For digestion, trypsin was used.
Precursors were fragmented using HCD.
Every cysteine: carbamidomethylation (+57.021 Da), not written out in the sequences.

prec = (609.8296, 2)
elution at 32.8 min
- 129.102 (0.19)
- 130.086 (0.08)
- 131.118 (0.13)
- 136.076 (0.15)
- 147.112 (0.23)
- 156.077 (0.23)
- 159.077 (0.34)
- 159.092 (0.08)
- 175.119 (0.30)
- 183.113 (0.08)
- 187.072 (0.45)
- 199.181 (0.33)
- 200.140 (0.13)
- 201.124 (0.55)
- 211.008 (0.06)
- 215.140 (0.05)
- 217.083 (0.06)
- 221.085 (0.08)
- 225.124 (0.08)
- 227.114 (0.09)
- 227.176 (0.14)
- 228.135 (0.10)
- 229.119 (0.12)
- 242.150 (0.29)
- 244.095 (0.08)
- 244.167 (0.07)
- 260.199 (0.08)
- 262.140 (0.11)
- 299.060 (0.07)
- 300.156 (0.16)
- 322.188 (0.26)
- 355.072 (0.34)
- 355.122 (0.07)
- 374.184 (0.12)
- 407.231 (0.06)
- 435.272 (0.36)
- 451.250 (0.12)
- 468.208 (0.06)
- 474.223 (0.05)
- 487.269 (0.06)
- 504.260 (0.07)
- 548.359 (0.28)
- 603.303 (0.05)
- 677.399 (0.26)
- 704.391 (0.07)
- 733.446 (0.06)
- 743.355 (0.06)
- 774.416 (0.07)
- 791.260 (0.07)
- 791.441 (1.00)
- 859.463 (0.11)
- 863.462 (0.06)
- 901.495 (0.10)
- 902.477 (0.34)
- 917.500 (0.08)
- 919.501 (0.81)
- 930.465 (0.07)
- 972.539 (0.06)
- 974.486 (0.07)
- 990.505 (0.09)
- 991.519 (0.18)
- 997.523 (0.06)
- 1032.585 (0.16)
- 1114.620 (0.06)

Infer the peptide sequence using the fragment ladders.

The precursor is at m/z 609.8296, its charge is 2+, and its neutral mass is 1217.645 Da.

y ladder (C-terminus first), start = water + proton (19.018):
y1 175.119: +156.101 = R
y2 322.188: +147.069 = F
y3 435.272: +113.084 = L/I
y4 548.359: +113.087 = L/I
y5 677.399: +129.040 = E
y6 791.441: +114.042 = N
y7 919.501: +128.060 = Q
y8 1032.585: +113.084 = L/I
MH+ minus the last y ion: 186.07 = possibly W, or A + D, or E + G (order not shown)

Starting from a proton (1.007), the b series reads from the N-terminus:
b ion 187.072: +186.065 = possibly W, or A + D, or E + G (order not shown)
b ion 300.156: +113.084 = L/I

Sequence with mass gaps: [186.065 Da]LQNELLFR. Mass does not tell L from I, so L stands for either.

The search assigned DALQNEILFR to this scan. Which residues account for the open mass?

186.065: DA, 186.064 by calculation
The peptide's calculated mass is 1217.640 Da.

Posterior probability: 99%
Explained peaks: 159.077 [a2], 175.119 [y1], 187.072 [b2], 199.181 [int. IL-CO], 227.176 [int. IL], 242.150 [int. LQ], 244.095 [int. NE], 300.156 [b3], 322.188 [y2], 435.272 [y3], 451.250 [y7-H2O 2+], 548.359 [y4], 677.399 [y5], 774.416 [y6-NH3], 791.441 [y6], 901.495 [y7-H2O], 902.477 [y7-NH3], 919.501 [y7], 1032.585 [y8]